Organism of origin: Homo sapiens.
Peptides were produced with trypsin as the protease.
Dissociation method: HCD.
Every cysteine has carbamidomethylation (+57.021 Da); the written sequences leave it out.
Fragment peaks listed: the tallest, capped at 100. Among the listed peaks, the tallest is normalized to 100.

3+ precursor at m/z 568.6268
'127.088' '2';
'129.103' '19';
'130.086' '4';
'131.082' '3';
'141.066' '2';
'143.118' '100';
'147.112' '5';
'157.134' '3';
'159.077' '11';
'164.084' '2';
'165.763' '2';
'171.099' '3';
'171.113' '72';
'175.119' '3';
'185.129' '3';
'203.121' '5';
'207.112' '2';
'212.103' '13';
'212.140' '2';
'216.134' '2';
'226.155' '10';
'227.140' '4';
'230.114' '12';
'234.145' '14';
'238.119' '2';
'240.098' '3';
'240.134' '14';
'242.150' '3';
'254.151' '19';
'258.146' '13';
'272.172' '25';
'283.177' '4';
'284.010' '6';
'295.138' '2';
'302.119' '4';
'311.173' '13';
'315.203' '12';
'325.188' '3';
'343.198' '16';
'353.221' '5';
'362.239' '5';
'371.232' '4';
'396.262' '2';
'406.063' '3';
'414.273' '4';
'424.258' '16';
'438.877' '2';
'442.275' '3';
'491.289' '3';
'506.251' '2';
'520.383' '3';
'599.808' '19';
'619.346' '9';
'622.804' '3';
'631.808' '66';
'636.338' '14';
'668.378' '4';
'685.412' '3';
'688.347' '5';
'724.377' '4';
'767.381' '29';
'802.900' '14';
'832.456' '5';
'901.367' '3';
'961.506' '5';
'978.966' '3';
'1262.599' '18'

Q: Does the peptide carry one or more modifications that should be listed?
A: Yes, it bears oxidation on M8.

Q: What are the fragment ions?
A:
147.112,y1 +K
234.145,y2 +S
362.239,y3 +K
491.289,y4 +E
619.346,y5 +Q
832.456,y7 +NV
961.506,y8 +E
1262.599,y11 +PGM[+15.9949]
631.808,y11++
688.347,y12++ +L
767.381,y14++ +SA
802.900,y15++ +A
171.113,b2 +VA
258.146,b3 +S
442.275,b5 +AL
129.103,y1-H2O
130.086,y1-NH3
216.134,y2-H2O
599.808,y11-CH4SO++
622.804,y11-H2O++
240.134,b3-H2O
311.173,b4-H2O
424.258,b5-H2O
143.118,a2
414.273,a5
131.082,int. AS-CO
141.066,int. AS-H2O
157.134,int. AL-CO
159.077,int. AS
185.129,int. AL
212.103,int. ASA-H2O
230.114,int. ASA
302.119,int. PGM[+15.9949]
343.198,int. ASAL

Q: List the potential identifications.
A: VASALPGM[+15.9949]ENVQEKSK
P(correct): 0.99
Close rivals: none found